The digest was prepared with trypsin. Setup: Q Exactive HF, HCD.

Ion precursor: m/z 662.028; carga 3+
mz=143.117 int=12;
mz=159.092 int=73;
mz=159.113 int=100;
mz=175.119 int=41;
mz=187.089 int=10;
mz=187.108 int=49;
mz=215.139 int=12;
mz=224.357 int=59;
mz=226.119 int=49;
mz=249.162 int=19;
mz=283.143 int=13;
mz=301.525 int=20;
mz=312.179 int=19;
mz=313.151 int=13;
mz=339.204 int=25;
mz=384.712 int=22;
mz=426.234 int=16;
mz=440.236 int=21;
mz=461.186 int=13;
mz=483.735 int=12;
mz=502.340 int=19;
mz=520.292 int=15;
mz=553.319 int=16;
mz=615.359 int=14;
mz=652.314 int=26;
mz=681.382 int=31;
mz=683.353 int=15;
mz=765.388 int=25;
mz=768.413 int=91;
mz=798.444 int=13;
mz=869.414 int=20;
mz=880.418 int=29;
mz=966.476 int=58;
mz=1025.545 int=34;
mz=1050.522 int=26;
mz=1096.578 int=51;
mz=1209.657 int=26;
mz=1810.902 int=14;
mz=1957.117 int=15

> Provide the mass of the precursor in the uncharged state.
Applying (m/z − 1.00728) × 3 yields 1983.062 Da.

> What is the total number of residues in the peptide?
The peptide is 19 residues long.

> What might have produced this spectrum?
SVSPQLYIASGISGAIQHR 0.99

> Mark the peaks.
159.11 → a2
175.12 → y1
187.11 → b2
226.12 → internal PQ
312.18 → y2
313.15 → internal SPQ
339.20 → internal PQL
384.71 → y7^2
426.23 → internal SPQL
440.24 → y3
553.32 → y4
681.38 → y6
768.41 → y7
798.44 → y15-H2O^2
1025.55 → y10
1096.58 → y11
1209.66 → y12

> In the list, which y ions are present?
y1, y2, y3, y4, y6, y7, y10, y11 and y12.

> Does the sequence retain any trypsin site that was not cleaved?
The peptide contains none.

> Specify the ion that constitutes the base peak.
m/z 159.113, ion a2, the first 2 residues (SV), charge 1+, minus CO.